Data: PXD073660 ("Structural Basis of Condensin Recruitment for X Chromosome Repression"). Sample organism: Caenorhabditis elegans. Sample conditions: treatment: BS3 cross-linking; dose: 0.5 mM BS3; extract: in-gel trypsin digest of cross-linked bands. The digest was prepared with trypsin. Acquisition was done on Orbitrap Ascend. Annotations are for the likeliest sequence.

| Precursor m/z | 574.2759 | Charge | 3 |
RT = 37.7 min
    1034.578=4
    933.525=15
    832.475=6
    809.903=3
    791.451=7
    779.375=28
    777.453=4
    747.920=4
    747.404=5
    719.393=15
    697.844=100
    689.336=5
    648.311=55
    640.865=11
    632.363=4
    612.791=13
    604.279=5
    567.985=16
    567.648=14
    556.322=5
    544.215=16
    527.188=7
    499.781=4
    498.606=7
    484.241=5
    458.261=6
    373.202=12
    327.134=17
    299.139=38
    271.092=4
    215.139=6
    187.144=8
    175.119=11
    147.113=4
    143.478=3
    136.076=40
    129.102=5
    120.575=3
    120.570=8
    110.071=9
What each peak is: 175.119 = y1, 484.241 = y7++, 612.791 = y9++, 648.311 = y10++, 697.844 = y11++, 779.375 = y12++, 327.134 = b2, 689.336 = y5-NH3, 604.279 = y9-NH3++, 299.139 = a2, 136.076 = Imm-Y
Assignment: YYVAQENFP(+15.99)FRDR [0.70]